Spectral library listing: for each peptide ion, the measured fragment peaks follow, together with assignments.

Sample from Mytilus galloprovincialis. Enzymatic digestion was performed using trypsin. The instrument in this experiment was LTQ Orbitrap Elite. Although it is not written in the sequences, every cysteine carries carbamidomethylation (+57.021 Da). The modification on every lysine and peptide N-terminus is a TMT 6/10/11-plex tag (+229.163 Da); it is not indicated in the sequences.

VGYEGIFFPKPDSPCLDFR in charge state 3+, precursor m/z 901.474
110.071 102
110.493 55
120.081 281 immonium F
131.578 57
136.076 148 immonium Y
138.156 51
147.605 71
149.516 66
165.865 63
166.488 58
175.119 123 y1
178.751 57
188.159 90
208.449 74
218.494 55
226.716 82
226.731 63
230.170 771 cleaved tag
236.407 54
238.351 56
248.181 75
253.242 702
257.255 999
261.269 774
271.453 64
275.259 61
291.079 82
301.244 83 a1
311.264 74
322.187 649 y2
352.423 63
364.904 65
382.343 71
386.259 210 b2
404.604 74
420.637 73
442.616 80
446.596 76
473.324 74
490.358 75
490.906 73
522.829 78
527.401 78
563.513 78
583.073 74
588.716 73
597.897 76
628.627 88
652.092 76
656.689 72
665.519 78
696.171 79
735.389 440 b5
785.319 91
794.868 104
803.402 83
820.477 101 a6
823.349 89
838.350 81
848.473 498 b6
891.549 86
894.414 578 y7
948.678 121
988.982 98
995.539 496 b7
996.269 105
1106.493 491 y9
1142.611 199 b8
1145.184 96
1182.395 100
1334.329 110
1523.368 111
1541.428 146
1555.787 169
1560.792 342 y11
1784.653 139
1941.356 143
How sure: confident, 99%

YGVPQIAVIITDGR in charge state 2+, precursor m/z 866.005
103.361 51
106.425 63
110.071 351
111.135 51
120.219 57
123.069 54
124.305 49
132.753 50
133.893 56
136.076 62 immonium Y
178.321 55
198.307 56
200.217 60
226.119 120
230.170 486 cleaved tag
232.140 357 y2
235.387 61
248.180 256
251.247 553
253.241 501
257.255 768
259.275 673
260.370 78
269.664 77
285.462 96
306.477 66
313.046 66
338.235 58
339.203 144 int PQI
364.975 60
365.238 97 a1
376.277 137
388.167 74
393.233 135 b1
410.241 171 int PQIA
413.754 78
450.255 391 b2
509.309 95 int PQIAV
521.328 252 a3
549.325 328 b3
622.622 89
686.391 75
770.703 82
774.437 265 b5
778.274 78
783.130 107
815.857 87
839.868 97
857.415 79
876.125 96
887.521 81 b6
946.146 101
958.555 198 b7
963.210 79
995.167 92
1029.254 100
1057.617 97 b8
1079.292 101
1085.621 140 y10
1139.573 108
1182.683 787 y11
1338.781 110 y13
1360.572 102
1392.917 115
1461.800 114
1476.139 101
1499.167 102
1573.864 999
1615.326 143
1637.353 133
1712.013 176
1737.578 139
How sure: confident, 99%